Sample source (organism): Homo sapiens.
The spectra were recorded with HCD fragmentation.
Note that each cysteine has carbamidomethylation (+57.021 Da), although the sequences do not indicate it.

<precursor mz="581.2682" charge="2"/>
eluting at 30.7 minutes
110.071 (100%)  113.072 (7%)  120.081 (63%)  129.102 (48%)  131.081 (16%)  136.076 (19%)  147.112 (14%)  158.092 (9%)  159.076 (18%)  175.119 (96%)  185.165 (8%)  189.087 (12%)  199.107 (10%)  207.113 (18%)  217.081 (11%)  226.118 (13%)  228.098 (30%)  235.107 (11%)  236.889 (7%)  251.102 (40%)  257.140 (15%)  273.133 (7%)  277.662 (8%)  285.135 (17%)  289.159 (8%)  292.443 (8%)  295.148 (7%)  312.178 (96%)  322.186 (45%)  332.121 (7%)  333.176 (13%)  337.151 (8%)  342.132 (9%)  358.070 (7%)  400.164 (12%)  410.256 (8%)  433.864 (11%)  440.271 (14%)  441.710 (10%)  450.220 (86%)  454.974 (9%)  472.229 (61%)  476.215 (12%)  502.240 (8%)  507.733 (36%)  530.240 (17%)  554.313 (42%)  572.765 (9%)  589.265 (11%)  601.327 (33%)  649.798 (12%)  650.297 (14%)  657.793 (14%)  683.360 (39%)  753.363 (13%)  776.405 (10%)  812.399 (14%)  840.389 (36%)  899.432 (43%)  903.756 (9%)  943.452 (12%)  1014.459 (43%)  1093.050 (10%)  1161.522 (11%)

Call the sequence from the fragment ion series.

Precursor: m/z 581.2682; charge: 2+; neutral mass: 1160.522 Da.

Reading the y ions from the C-terminus, with water plus a proton (19.018) as the start:
y1 175.119: +156.101 = R
y2 312.178: +137.059 = H
y3 440.271: +128.093 = K
y4 554.313: +114.042 = N
y5 683.360: +129.047 = E
y6 812.399: +129.039 = E
y7 899.432: +87.033 = S
y8 1014.459: +115.027 = D
Step from the last y ion to MH+: 147.07 = F

Matched peptide: FDSEENKHR. Calculated mass: 1160.521 Da.

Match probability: 99%
Interpreted peaks: 110.071 imm. H, 312.178 y2, 175.119 y1, 450.220 y7^2, 120.081 imm. F, 899.432 y7, 1014.459 y8, 554.313 y4, 683.360 y5, 507.733 y8^2, 812.399 y6, 440.271 y3, 333.176 y5-18^2, 189.087 internal SE-28, 217.081 internal SE, 1161.522 precursor, 235.107 a2, 441.710 y7-17^2, 158.092 y1-17, 277.662 y4^2, 332.121 b3-18, 295.148 y2-17